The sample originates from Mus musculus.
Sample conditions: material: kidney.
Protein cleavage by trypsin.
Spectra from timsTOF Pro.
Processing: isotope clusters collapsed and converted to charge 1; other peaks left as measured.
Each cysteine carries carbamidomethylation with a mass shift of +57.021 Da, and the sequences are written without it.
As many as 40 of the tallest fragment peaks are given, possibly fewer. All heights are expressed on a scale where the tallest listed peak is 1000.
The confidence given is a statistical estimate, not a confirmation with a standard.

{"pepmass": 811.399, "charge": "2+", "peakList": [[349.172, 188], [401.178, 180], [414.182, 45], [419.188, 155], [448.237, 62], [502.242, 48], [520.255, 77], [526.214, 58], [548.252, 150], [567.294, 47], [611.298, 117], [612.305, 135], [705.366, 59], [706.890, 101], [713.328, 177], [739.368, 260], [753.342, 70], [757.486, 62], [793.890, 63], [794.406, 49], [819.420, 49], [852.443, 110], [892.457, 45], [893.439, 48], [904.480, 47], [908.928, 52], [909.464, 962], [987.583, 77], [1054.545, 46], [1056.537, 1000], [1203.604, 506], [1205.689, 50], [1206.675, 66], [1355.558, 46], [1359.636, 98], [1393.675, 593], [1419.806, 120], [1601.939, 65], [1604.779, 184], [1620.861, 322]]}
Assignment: EVW[Trp->Kynurenin]FFGLQYVDSK
Estimated confidence: good
PTMs: oxidation to kynurenine on W3
Chemical formula: C78H108N16O22
Theoretical neutral mass: 1620.7824 Da
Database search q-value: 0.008
Protein match: Radixin (Rdx, P26043)
Fragment assignments: 1056.54 (y9), 909.46 (y8), 1393.68 (y11), 1203.60 (y10), 739.37 (y6), 349.17 (y3), 401.18 (b3-18), 713.33 (b5), 419.19 (b3), 548.25 (b4-18), 611.30 (y5), 852.44 (y7), 520.26 (y9-17(2+)), 448.24 (y4)